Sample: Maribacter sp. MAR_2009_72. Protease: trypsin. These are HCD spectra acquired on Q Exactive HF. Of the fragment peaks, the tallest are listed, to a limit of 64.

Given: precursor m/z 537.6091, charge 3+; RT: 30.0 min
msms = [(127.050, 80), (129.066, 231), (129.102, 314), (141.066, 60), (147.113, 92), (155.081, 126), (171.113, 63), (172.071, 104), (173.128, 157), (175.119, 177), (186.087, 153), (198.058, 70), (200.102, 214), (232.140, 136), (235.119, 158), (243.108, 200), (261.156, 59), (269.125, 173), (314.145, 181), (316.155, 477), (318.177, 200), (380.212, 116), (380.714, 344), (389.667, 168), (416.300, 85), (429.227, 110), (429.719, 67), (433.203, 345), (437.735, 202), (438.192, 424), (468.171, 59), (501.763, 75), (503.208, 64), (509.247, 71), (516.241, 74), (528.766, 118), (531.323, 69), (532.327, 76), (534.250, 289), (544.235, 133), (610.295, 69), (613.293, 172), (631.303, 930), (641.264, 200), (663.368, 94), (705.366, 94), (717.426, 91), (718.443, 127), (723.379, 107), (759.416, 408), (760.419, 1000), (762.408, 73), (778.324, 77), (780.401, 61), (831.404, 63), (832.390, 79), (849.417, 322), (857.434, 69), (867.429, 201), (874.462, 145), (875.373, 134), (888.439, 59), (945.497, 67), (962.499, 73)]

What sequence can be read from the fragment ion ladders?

A precursor at m/z 537.6091 with charge 3+ means a neutral mass of 1609.805 Da.

The y-ion series, read from the C-terminus, with a start of 19.018 (water plus a proton):
y1 147.113: +128.095 = K
y2 261.156: +114.043 = N
y3 318.177: +57.021 = G
y4 433.203: +115.026 = maybe D
y5 534.250: +101.047 = T
y6 631.303: +97.053 = P
y 888.439: +257.136 = a gap consistent with A + W, or E + K, or R + T
How far from the last y ion to MH+? 722.37 = unidentified residues

b ladder from the N-terminus, baseline proton = 1.007:
b2 172.071: +171.064 = a gap consistent with G + N
b 509.247: +337.176 = unidentified residues
b 610.295: +101.048 = T
b 723.379: +113.084 = L/I
b 780.401: +57.022 = G
b 867.429: +87.028 = S

Between the cleavages of b 867.429 and y 631.303, by the precursor mass: 113.09 = L/I

Combined: {171.064}{337.176}TLGSLPT{115.026}GNK. These steps give only the mass of each gap. Any L could be I.

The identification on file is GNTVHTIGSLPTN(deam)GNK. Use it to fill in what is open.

GN weighs 171.064, for the gap of 171.064.
TVH weighs 337.175, for the gap of 337.176.
N(deam) weighs 115.027, for the gap of 115.026.
Total: 1609.806 Da calculated, 1609.805 Da from the precursor.

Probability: 99%
Ion assignments:
129.102 → y1-H2O
147.113 → y1
172.071 → b2
261.156 → y2
316.155 → y6(2+)
318.177 → y3
433.203 → y4
509.247 → b5
516.241 → y5-H2O
534.250 → y5
610.295 → b6
613.293 → y6-H2O
631.303 → y6
705.366 → b7-H2O
723.379 → b7
780.401 → b8
849.417 → b9-H2O
867.429 → b9
888.439 → y9
962.499 → b10-H2O